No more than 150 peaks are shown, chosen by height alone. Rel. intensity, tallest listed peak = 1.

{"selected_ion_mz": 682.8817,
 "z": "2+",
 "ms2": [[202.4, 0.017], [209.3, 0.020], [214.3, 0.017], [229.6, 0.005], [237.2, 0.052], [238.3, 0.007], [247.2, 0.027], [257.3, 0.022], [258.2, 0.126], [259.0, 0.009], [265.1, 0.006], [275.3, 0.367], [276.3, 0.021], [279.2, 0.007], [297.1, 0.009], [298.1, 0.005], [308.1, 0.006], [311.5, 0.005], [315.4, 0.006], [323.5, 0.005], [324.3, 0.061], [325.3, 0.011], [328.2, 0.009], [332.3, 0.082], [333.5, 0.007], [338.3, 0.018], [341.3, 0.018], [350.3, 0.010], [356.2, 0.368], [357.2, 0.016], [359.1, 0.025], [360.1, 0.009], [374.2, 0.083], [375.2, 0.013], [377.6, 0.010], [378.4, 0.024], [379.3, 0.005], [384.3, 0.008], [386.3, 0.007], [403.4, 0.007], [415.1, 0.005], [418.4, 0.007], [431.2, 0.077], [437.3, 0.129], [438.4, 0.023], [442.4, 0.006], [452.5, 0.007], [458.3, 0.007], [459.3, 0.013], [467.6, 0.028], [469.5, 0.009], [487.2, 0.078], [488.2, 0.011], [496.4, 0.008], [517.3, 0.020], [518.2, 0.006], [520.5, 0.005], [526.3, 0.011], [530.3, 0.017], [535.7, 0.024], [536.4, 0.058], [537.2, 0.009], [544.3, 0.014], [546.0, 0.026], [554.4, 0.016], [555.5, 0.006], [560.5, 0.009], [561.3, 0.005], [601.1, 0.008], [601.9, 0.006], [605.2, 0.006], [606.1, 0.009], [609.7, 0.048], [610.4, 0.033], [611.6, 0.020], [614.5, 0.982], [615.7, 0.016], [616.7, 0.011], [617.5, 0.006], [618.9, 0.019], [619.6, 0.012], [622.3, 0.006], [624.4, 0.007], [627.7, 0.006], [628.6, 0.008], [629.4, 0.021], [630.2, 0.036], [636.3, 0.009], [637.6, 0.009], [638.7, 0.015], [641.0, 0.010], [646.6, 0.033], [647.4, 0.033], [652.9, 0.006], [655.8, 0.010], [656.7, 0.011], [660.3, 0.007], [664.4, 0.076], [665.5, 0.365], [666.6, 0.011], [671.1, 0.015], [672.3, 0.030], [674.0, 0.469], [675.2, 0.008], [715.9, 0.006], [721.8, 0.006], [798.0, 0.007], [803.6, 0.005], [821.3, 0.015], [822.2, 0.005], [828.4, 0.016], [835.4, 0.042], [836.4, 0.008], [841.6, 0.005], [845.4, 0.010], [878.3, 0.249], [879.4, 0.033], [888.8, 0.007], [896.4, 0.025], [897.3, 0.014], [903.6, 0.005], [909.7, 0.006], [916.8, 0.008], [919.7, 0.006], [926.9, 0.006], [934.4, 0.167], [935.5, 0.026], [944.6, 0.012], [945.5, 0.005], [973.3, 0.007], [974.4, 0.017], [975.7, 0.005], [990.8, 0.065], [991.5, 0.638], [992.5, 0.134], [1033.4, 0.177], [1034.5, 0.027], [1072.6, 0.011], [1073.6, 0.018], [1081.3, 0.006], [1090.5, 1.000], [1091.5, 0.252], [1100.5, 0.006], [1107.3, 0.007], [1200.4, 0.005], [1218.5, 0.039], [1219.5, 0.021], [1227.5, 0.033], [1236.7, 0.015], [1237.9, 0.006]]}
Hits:
#1 HHVIGQYVVGQK | near certain
Theoretical neutral mass: 1363.7361 Da
Bonds covered: 8 of 11
Neutral mass: 1363.749 Da
Residues whose order the peaks leave open: H2-V3, G5-Q6, G10-Q11
Peak labels:
332.3: y3
431.2: y4
878.3: y8
991.5: y9
1227.5: y11
614.5: y11++
374.2: b3
487.2: b4
672.3: b6
835.4: b7
934.4: b8
1033.4: b9
1218.5: b11
258.2: y2-NH3
356.2: b3-H2O
247.2: a2
275.3: y2 or b2
1090.5: y10 or b10
674.0: precursor-H2O++
357.2: b3-H2O isotope
375.2: b3 isotope
488.2: b4 isotope
836.4: b7 isotope
879.4: y8 isotope
935.5: b8 isotope
992.5: y9 isotope
1034.5: b9 isotope
1219.5: b11 isotope

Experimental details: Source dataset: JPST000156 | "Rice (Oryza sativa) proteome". In terms of species, the sample is from Oryza sativa. The sample: material: undifferentiated cultured cells; extract: tryptic digest; fraction: IEF fraction 5. The digest was prepared with trypsin. The instrument was LTQ Orbitrap. Fragment m/z values are accurate only to about 0.5.